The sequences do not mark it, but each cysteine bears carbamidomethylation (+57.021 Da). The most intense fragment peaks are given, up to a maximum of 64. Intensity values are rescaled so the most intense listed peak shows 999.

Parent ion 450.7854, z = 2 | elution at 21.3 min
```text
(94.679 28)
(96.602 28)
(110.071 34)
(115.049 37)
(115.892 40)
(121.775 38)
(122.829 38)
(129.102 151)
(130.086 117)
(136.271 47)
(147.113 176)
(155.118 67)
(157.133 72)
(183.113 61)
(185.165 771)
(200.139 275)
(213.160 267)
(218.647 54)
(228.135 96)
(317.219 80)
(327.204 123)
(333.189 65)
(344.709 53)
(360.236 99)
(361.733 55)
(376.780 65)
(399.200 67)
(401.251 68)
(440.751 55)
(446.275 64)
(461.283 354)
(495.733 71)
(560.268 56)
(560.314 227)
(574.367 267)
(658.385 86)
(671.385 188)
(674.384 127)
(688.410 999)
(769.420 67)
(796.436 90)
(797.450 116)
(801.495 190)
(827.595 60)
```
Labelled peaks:
  129.102 y1-H2O
  130.086 y1-NH3
  147.113 y1
  185.165 a2
  200.139 internal LN-CO
  213.160 b2
  228.135 internal LN
  327.204 b3
  344.709 y6++
  360.236 y3
  401.251 y7++
  461.283 y4
  574.367 y5
  671.385 y6-NH3
  688.410 y6
  801.495 y7
Putative peptide: VLNLTGRK
Est. probability: 99%
Modified residues: none | Molecular formula: C39H73N13O11 | Calculated mass: 899.5553 Da | From protein: YD repeat protein (Fjoh_0606, A5FMC0) | Residues: 3432-3439 | Species: Flavobacterium johnsoniae

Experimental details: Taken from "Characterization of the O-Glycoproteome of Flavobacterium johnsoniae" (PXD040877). Origin (species): Flavobacterium johnsoniae UW101. The sample: strain: UW101; extract: SDS-PAGE gel bands, trypsin digest. Protease used: trypsin. Run on Orbitrap Fusion Lumos.